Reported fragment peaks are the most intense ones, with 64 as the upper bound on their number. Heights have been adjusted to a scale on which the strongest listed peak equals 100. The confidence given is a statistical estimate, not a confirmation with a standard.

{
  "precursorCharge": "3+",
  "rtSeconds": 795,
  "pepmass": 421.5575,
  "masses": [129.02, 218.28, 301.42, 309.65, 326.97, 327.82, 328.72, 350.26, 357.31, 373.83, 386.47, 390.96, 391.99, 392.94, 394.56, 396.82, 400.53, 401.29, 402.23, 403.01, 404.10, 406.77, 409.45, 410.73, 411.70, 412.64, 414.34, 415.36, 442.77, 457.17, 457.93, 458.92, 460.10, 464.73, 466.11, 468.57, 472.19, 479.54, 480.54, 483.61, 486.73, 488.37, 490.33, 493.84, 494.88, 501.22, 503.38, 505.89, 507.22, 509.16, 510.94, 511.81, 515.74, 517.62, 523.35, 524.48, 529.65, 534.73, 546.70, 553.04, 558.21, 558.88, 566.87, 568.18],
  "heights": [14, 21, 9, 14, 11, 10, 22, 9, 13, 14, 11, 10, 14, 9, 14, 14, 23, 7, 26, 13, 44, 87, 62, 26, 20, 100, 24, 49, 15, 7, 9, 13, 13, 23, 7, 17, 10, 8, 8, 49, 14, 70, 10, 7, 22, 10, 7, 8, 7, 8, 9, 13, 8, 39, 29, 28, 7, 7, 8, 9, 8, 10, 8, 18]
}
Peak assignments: 218.28 y2, 373.83 y7²⁺, 402.23 b3, 415.36 b7²⁺, 458.92 b8²⁺, 523.35 b9²⁺, 553.04 y10²⁺, 558.88 b10²⁺
ID: [Carbamidomethyl]-TKDDLAKSEAK (0.50) / TKDDLAK[Carbamidomethyl]SEAK (0.20) / TK[Carbamidomethyl]DDLAKSEAK (0.10)
Precursor neutral mass: 1261.651 Da

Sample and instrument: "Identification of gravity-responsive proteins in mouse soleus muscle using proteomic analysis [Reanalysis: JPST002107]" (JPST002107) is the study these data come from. Material from Mus musculus was analysed. Proteomic study of mouse soleus muscle under altered gravity (spaceflight, hypergravity and hindlimb unloading) to find gravity-responsive proteins linked to muscle and bone loss. Muscles from male C57BL/6J mice were analysed against matched controls, and soluble and insoluble protein fractions appear to have been measured separately. Enzymatic digestion was performed using trypsin. Spectra were acquired by CID fragmentation; the instrument was LTQ Orbitrap Elite. Fragment m/z values are accurate only to about 0.5.